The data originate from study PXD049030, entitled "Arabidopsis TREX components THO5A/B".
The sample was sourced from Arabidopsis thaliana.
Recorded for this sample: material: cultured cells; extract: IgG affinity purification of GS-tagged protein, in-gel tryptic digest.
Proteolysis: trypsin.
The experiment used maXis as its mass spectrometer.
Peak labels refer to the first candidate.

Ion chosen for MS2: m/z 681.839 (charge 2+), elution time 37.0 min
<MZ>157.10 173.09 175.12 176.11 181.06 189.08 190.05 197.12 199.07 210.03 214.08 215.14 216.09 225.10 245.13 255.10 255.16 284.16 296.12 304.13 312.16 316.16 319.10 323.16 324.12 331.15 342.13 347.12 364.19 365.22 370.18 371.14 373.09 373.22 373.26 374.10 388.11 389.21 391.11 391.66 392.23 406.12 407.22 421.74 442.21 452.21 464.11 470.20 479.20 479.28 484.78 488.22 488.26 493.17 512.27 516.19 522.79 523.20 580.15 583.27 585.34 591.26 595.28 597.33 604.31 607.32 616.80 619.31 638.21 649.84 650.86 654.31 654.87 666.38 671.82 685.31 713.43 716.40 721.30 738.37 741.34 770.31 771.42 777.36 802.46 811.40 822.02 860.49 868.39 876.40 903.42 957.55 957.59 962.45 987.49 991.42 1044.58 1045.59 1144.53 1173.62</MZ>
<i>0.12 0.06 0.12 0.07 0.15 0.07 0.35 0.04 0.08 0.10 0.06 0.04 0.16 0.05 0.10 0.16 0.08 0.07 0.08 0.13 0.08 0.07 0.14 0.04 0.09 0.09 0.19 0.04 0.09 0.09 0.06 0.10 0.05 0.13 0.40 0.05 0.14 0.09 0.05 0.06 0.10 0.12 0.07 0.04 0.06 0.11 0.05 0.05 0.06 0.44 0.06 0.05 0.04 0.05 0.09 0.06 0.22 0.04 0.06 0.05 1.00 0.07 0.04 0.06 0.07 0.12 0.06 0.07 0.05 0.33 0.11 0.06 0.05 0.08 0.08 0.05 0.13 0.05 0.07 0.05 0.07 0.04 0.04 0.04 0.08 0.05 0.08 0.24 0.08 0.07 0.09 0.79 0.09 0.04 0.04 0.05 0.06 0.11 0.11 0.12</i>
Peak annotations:
mz,ion
175.12,y1
373.26,y3
585.34,y5
713.43,y6
860.49,y7
957.55,y8
479.28,y8^2
1044.58,y9
522.79,y9^2
1173.62,y10
190.05,b1
319.10,b2
406.12,b3
284.16,y5-H2O^2
421.74,y7-H2O^2
255.10,b2-CH4SO
388.11,b3-H2O
811.40,b7-CH4SO
649.84,precursor-CH4SO^2
245.13,int PF
373.22,int PFK
Leading candidate: [Acetyl]-M[Oxidation]ESPFKPDVVR (prob. 0.99)
PTMs: acetylation on the N-terminus and oxidation on M1
Chemical formula: C60H95N15O19S
Calculated mass: 1361.6649 Da
Bonds covered: 8 of 10